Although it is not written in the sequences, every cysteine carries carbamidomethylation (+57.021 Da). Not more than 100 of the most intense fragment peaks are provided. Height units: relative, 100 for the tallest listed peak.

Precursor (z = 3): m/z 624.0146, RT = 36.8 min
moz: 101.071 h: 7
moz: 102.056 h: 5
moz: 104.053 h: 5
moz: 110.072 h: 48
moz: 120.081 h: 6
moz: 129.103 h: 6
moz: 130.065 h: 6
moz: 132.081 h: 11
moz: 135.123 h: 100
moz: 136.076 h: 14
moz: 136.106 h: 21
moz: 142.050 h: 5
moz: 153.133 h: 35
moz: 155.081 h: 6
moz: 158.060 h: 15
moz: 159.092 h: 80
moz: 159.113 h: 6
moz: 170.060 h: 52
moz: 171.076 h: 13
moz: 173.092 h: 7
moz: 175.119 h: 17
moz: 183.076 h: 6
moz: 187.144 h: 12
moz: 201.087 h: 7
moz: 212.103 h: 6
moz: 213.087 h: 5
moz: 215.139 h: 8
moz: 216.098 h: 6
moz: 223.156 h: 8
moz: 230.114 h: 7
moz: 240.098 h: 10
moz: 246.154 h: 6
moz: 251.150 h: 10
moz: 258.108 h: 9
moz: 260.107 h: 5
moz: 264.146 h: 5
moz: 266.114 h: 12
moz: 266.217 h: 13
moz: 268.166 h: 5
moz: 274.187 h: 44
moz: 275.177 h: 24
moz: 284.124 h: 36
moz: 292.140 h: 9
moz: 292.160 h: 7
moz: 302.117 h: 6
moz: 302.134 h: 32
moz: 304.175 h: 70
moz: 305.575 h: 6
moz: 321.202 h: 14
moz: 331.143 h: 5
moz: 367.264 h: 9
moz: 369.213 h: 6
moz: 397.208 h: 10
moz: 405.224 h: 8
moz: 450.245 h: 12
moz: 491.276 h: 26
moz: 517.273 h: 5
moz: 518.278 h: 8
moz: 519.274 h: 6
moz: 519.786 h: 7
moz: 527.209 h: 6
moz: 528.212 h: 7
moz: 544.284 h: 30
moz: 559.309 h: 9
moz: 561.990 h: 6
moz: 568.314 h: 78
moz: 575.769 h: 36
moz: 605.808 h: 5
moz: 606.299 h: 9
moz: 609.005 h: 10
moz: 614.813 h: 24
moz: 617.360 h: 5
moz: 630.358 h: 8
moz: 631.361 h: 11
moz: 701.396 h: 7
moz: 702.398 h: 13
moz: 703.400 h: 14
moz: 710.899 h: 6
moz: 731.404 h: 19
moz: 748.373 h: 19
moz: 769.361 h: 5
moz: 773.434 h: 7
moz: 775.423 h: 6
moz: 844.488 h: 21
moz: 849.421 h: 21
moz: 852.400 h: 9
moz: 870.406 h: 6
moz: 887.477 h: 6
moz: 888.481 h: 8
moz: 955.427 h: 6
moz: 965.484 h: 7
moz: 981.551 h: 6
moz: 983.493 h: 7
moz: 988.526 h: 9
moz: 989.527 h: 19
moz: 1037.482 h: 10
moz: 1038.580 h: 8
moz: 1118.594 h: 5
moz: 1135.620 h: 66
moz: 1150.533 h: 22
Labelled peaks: 153.133: y1 | 266.217: y2 | 367.264: y3 | 617.360: y5 | 731.404: y6 | 844.488: y7 | 981.551: y8 | 491.276: y8 2+ | 519.786: y9 2+ | 1135.620: y10 | 568.314: y10 2+ | 710.899: y13 2+ | 775.423: y14 2+ | 561.990: y15 3+ | 321.202: b2 | 450.245: b3 | 135.123: y1-H2O | 136.106: y1-NH3 | 1118.594: y10-NH3 | 559.309: y10-H2O 2+ | 304.175: b2-NH3 | 268.166: internal IPG | 284.124: internal EAT-H2O | 292.140: internal PGH | 302.134: internal EAT | 369.213: internal TIPG | 405.224: internal IPGH | 606.299: internal PGHLNS | 102.056: immonium E | 110.072: immonium H | 136.076: immonium Y | 159.092: immonium W
Match: WK[+6.0201]EATIPGHLNSYTIK[+6.0201], 0.99
Calculated monoisotopic mass: 1869.0187 Da
Precursor mass error: +1.7 ppm
Backbone bonds with an ion: 12 of 15
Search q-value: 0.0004
Protein: Fibronectin (Fn1, P11276)
Position in protein: 654-669
Protein's organism: Mus musculus

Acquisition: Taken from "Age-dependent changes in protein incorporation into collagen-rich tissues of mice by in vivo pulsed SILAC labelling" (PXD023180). The analysed material came from Mus musculus. Conditions of this sample: treatment: pulsed SILAC heavy lysine diet. Protein digestion was performed with trypsin. Fragmented by HCD.